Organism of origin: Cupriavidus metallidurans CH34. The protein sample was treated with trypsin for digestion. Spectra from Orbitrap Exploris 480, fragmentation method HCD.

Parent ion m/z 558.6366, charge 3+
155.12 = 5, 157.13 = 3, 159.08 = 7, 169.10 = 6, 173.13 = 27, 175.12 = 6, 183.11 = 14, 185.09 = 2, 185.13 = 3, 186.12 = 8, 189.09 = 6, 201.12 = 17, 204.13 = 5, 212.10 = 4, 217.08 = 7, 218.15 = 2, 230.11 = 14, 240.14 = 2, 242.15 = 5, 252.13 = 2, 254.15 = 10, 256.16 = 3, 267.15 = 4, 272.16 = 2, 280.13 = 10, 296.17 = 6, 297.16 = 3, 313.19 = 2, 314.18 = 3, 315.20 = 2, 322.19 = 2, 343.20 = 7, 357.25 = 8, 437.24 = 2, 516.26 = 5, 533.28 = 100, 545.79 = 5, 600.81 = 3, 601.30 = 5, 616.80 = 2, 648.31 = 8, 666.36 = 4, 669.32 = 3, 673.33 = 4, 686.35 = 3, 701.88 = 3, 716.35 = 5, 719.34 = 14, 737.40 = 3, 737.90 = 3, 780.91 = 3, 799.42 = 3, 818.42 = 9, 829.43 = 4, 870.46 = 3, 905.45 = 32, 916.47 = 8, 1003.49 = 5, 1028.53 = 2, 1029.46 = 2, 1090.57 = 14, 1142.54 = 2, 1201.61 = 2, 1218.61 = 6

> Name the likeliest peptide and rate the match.
LSAALQK[Carbamidomethyl]SVADPNFR
Confidence: high

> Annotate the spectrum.
internal-AL-CO = 157.13, internal-SA = 159.08, a2 = 173.13, y1 = 175.12, b2-H2O = 183.11, internal-AL = 185.13, b2 = 201.12, internal-PN = 212.10, internal-SAA = 230.11, internal-LQ = 242.15, b3-H2O = 254.15, internal-AAL = 256.16, y4(2+) = 267.15, b3 = 272.16, internal-ALQ = 313.19, internal-QK[Carbamidomethyl] = 314.18, a4 = 315.20, y2 = 322.19, b4 = 343.20, y4-NH3 = 516.26, y4 = 533.28, y9(2+) = 545.79, y10-H2O(2+) = 600.81, y10-NH3(2+) = 601.30, y5 = 648.31, y11(2+) = 666.36, y12(2+) = 701.88, y6 = 719.34, y13(2+) = 737.40, y13(2+) 13C = 737.90, y14(2+) = 780.91, y7 = 818.42, y8 = 905.45, y9 = 1090.57, y10-NH3 = 1201.61, y10 = 1218.61

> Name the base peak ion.
What appears at m/z 533.28 is y4, namely the last 4 residues (PNFR), charge 1+.

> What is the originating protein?
Extra-cytoplasmic Solute Receptor (bug, Q1LS60), residues 270 to 284.

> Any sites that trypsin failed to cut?
No site was missed.

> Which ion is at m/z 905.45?
That peak, m/z 905.45, is y8: the last 8 residues (SVADPNFR), charge 1+.